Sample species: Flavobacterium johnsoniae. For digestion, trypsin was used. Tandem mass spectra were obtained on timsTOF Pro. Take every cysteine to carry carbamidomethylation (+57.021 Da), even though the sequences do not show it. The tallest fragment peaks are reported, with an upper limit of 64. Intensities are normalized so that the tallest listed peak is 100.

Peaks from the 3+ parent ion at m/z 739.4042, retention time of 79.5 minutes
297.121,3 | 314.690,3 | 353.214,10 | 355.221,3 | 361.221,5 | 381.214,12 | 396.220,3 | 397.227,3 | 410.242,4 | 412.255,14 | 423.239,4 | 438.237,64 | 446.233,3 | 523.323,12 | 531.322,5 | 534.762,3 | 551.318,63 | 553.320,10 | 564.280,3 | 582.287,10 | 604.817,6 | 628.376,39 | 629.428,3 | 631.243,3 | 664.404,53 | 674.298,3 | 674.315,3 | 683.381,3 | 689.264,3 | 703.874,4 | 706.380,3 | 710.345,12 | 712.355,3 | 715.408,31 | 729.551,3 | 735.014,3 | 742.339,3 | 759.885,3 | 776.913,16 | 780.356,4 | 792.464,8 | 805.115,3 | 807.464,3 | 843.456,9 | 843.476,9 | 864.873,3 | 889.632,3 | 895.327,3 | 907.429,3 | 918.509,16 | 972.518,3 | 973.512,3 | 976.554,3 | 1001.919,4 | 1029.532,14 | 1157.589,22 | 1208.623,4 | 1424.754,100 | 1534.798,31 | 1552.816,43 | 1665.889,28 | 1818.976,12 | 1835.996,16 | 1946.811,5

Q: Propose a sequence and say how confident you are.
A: [Gln->pyro-Glu]-QGVIGLIQPGLQGEQSPGLSVR
Confidence: 0.99

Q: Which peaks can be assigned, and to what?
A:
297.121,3 unassigned | 314.690,3 y6 2+ | 353.214,10 unassigned | 355.221,3 unassigned | 361.221,5 y3 | 381.214,12 b4 | 396.220,3 unassigned | 397.227,3 unassigned | 410.242,4 a5 | 412.255,14 int GLIQ | 423.239,4 unassigned | 438.237,64 b5 | 446.233,3 unassigned | 523.323,12 a6 | 531.322,5 y5 | 534.762,3 unassigned | 551.318,63 b6 | 553.320,10 unassigned | 564.280,3 unassigned | 582.287,10 int PGLQGE | 604.817,6 unassigned | 628.376,39 y6 | 629.428,3 unassigned | 631.243,3 unassigned | 664.404,53 b7 | 674.298,3 unassigned | 674.315,3 unassigned | 683.381,3 unassigned | 689.264,3 unassigned | 703.874,4 y14-H2O 2+ | 706.380,3 unassigned | 710.345,12 unassigned | 712.355,3 unassigned | 715.408,31 y7 | 729.551,3 unassigned | 735.014,3 unassigned | 742.339,3 unassigned | 759.885,3 unassigned | 776.913,16 y15 2+ | 780.356,4 unassigned | 792.464,8 b8 | 805.115,3 unassigned | 807.464,3 unassigned | 843.456,9 unassigned | 843.476,9 y8 | 864.873,3 unassigned | 889.632,3 unassigned | 895.327,3 unassigned | 907.429,3 unassigned | 918.509,16 y18 2+ | 972.518,3 y9 | 973.512,3 unassigned | 976.554,3 unassigned | 1001.919,4 unassigned | 1029.532,14 y10 | 1157.589,22 y11 | 1208.623,4 unassigned | 1424.754,100 y14 | 1534.798,31 y15-H2O | 1552.816,43 y15 | 1665.889,28 y16 | 1818.976,12 y18-NH3 | 1835.996,16 y18 | 1946.811,5 unassigned

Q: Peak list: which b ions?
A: b4, b5, b6, b7 and b8.

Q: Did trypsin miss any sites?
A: It has none.

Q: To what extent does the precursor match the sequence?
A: Error in ppm: -2.4 (calculated m/z 739.4060).